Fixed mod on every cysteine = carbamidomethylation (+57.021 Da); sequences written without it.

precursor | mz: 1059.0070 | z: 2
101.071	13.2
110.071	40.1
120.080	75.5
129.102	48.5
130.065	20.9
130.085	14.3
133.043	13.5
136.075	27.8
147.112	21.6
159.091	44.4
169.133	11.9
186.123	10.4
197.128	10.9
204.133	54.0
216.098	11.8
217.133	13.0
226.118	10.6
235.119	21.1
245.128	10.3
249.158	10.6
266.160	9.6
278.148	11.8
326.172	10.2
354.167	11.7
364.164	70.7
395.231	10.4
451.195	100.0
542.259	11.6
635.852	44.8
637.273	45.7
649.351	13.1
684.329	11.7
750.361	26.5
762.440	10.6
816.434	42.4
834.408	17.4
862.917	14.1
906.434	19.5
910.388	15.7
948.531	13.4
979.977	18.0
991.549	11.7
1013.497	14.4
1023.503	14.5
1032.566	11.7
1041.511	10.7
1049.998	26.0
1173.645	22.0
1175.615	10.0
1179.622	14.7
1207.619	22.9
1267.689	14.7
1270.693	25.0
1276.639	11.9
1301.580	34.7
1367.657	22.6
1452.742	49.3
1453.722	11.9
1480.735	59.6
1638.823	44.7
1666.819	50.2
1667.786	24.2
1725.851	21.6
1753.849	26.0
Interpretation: ASFSGPLRPFFCLWSCGK
Certainty: 99%
Molecular formula: C98H141N25O24S2; Monoisotopic mass: 2116.0023 Da; Explained intensity: 68%; Bond coverage: 12 of 17; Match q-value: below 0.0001
Interpreted peaks: F immonium at 120.080, y1-H2O+ at 129.102, y1-NH3+ at 130.085, C(cam) immonium at 133.043, y1+ at 147.112, W immonium at 159.091, y2-H2O+ at 186.123, y2+ at 204.133, PF-CO internal at 217.133, PF internal at 245.128, a3+ at 278.148, y3+ at 364.164, y4+ at 451.195, y5+ at 637.273, b12++ at 684.329, y6+ at 750.361, b8+ at 816.434, y13++ at 834.408, y14++ at 862.917, y15++ at 906.434, y7+ at 910.388, y16++ at 979.977, prec-H2O++ at 1049.998, a11+ at 1179.622, b11+ at 1207.619, y10+ at 1301.580, b12+ at 1367.657, a13+ at 1452.742, b13+ at 1480.735, a14+ at 1638.823, b14+ at 1666.819, a15+ at 1725.851, b15+ at 1753.849

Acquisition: The proteins had been digested by trypsin. MS instrument: Orbitrap Exploris 480.